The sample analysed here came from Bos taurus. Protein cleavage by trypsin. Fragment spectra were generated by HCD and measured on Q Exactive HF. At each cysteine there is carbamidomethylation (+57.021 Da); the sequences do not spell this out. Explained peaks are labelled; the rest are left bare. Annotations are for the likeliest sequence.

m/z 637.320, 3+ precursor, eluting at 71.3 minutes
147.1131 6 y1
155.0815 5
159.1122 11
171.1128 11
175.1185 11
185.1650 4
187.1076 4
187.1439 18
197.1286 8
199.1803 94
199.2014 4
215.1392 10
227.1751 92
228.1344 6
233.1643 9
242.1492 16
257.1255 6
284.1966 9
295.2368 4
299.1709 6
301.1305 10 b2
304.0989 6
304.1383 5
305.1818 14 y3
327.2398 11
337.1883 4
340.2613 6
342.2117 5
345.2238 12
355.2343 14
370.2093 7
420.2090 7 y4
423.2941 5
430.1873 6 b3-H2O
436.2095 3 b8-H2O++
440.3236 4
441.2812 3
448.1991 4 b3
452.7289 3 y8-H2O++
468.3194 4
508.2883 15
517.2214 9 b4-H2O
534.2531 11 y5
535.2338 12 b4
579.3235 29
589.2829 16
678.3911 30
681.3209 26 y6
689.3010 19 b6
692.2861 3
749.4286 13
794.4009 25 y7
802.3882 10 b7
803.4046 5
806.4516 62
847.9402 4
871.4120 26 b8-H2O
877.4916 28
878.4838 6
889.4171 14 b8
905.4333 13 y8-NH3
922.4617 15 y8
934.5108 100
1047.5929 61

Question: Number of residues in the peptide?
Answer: 17 residues long.

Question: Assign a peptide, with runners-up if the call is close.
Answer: HYFSPGLSVQLFNDGTK
Probability: 0.99
Probably co-isolated: LLLGAGAVAYGIR (2+, m/z 637.38): y1 175.1185, b2 227.1751, b3 340.2613, y3 345.2238, b5 468.3194, y4 508.2883, y5 579.3235, y6 678.3911, y7 749.4286, y8 806.4516, y9 877.4916, y10 934.5108, y11 1047.5929